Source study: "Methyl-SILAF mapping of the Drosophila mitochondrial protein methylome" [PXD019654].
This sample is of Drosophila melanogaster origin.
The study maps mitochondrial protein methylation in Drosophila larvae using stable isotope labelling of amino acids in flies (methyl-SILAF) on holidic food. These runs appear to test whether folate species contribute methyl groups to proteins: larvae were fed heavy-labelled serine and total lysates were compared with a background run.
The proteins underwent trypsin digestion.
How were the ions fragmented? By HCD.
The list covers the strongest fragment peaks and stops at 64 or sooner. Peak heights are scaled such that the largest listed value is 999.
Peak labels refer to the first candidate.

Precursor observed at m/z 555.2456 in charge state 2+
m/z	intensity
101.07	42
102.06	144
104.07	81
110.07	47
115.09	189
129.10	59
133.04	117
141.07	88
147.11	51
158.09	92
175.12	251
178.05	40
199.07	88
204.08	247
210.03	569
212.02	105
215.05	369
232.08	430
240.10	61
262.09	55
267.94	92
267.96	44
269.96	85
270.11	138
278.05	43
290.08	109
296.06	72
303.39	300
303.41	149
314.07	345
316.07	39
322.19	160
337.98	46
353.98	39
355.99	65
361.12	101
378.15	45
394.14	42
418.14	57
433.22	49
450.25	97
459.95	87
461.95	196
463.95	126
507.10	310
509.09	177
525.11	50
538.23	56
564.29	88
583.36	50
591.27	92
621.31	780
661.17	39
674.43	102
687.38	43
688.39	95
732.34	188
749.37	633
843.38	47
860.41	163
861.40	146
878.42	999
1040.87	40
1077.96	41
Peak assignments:
y1+ +R: 175.12
y2+ +F: 322.19
y3+ +Q: 450.25
y4+ +N: 564.29
y5+ +G: 621.31
y6+ +Q: 749.37
y7+ +E: 878.42
b2+ +AC(+57.02): 232.08
b3+ +E: 361.12
y1-NH3+: 158.09
y3-NH3+: 433.22
y6-NH3+: 732.34
y7-H2O+: 860.41
a2+: 204.08
internal C(+57.02)E-CO: 262.09
internal C(+57.02)E: 290.08
internal C(+57.02)EQ: 418.14
Imm-Q: 101.07
Imm-E: 102.06
Imm-C(cam): 133.04
Candidate sequences:
1. AC(+57.02)EQGNQFR, 0.99
Modified residues: carbamidomethylation on C2; Calculated monoisotopic mass: 1108.4720 Da; Precursor error: +4.2 ppm; Share of listed intensity explained: 49%; Residues the ladder does not order: A1-C2